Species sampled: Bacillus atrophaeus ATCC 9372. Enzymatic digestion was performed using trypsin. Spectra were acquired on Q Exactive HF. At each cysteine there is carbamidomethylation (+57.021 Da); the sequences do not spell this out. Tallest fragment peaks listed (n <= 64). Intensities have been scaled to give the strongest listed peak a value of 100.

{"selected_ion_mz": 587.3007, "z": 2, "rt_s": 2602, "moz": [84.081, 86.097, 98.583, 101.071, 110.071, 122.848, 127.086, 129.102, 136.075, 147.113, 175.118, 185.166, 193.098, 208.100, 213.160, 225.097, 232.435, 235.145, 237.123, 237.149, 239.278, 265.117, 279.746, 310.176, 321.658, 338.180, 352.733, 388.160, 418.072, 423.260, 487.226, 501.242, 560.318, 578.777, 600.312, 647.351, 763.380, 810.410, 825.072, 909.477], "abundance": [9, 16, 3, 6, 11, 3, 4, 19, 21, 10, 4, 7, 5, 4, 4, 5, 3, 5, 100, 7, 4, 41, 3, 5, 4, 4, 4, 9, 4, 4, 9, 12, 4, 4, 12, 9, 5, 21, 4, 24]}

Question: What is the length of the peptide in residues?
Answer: Peptide length = 9 residues.

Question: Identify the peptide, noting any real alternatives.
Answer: {"TYVYSHIYK": "99%"}

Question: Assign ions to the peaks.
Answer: imm K-NH3 at 84.081 | imm L/I at 86.097 | imm H at 110.071 | y_1-H2O at 129.102 | imm Y at 136.075 | y_1 at 147.113 | internal-SH at 225.097 | a_2 at 237.123 | b_2 at 265.117 | y_2 at 310.176 | internal-SHI at 338.180 | internal-YSH at 388.160 | y_3 at 423.260 | internal-VYSH at 487.226 | internal-YSHI at 501.242 | y_4 at 560.318 | y_5 at 647.351 | y_6 at 810.410 | y_7 at 909.477

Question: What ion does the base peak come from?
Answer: That peak, m/z 237.123, is a_2: the first 2 residues (TY), charge 1+, minus CO.

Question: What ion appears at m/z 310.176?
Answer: The annotation at m/z 310.176 is y_2, which stands for the last 2 residues (YK), charge 1+.

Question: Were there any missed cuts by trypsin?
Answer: Missed cleavages: none.